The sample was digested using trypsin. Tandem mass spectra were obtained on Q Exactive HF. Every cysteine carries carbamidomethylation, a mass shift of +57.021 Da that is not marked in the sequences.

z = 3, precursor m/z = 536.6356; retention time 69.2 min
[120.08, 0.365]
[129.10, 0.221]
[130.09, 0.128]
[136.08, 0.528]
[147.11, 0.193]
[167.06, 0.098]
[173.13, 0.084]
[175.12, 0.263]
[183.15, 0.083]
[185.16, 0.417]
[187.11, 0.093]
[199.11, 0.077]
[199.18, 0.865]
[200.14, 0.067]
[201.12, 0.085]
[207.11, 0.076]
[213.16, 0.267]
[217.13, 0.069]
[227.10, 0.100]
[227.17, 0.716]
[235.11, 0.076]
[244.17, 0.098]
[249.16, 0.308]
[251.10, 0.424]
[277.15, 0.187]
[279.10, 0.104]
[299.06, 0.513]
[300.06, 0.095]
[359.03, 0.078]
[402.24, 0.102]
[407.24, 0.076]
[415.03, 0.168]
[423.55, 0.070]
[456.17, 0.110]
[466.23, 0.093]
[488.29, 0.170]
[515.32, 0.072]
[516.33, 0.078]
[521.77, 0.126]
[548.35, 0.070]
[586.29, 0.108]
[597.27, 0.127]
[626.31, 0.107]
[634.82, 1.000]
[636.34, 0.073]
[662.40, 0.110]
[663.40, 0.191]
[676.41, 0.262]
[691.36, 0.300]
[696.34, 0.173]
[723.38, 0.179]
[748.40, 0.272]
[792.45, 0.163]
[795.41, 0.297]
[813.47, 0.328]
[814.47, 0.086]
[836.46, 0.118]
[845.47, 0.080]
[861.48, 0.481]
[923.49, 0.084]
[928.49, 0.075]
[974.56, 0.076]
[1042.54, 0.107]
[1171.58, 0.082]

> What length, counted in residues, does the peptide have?
It contains 14 residues.

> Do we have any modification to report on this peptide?
No, none.

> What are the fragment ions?
imm F = 120.08, y1 = 175.12, a2 = 199.18, b2 = 227.17, y7^2+ = 407.24, y11^3+ = 423.55, internal-PEND = 456.17, y9^2+ = 521.77, y4 = 548.35, y10^2+ = 586.29, y11-NH3^2+ = 626.31, y11^2+ = 634.82, y6 = 676.41, y12^2+ = 691.36, y7 = 813.47, y8 = 928.49, y9 = 1042.54, y10 = 1171.58

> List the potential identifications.
1. LLLPENDHGAFLIR 99%